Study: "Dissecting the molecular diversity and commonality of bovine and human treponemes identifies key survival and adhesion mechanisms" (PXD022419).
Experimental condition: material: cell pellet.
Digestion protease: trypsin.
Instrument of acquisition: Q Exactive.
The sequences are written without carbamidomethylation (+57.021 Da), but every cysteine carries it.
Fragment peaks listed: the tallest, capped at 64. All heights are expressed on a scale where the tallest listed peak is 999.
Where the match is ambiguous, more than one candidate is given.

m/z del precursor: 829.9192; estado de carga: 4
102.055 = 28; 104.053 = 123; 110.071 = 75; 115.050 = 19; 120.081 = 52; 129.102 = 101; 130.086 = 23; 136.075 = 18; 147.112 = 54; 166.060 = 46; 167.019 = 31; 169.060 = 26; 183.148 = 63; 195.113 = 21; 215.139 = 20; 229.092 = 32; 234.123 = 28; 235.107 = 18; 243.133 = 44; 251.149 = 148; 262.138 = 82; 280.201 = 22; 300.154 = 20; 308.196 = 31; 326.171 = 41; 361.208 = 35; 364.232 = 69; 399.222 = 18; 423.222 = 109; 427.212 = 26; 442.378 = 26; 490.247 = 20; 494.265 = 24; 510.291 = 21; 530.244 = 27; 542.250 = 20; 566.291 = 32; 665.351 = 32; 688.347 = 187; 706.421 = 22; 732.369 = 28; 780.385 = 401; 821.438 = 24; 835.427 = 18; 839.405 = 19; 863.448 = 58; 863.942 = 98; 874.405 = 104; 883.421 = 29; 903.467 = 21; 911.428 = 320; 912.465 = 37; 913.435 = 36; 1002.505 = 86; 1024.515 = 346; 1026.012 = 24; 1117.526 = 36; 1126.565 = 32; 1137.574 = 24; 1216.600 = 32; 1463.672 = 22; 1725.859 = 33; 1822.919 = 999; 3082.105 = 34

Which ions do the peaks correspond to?
mz,ion
147.11,y1 +K
262.14,y2 +D
361.21,y3 +V
490.25,y4 +E
688.35,y6 +PT
874.41,y8 +GE
1002.51,y9 +K
1117.53,y10 +D
1216.60,y11 +V
1725.86,y16
863.45,y16(2+)
1822.92,y17 +P
1026.01,y20(2+) +GGN
251.15,b2 +IH
364.23,b3 +I
566.29,b5 +SD
665.35,b6 +V
780.39,b7 +D
911.43,b8 +M
1024.52,b9 +I
129.10,y1-H2O
130.09,y1-NH3
903.47,y17-NH3(2+)
115.05,int(GG)
195.11,int(PP)
215.14,int(IE-CO)
229.09,int(GGN)
243.13,int(IE)
300.15,int(IEG)
308.20,int(PPI)
326.17,int(PID)
399.22,int(DALV)
423.22,int(PPID)
510.29,int(PIDAL)
102.06,immonium E
104.05,immonium M
110.07,immonium H

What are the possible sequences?
IHISDVDMIIEGGNPPIDALVDKGEPTEVDK
Estimated probability: 99%

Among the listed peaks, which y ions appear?
y1, y2, y3, y4, y6, y8, y9, y10, y11, y16, y17 and y20.

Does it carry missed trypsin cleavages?
Cleavage was missed after K23, for a total of 1.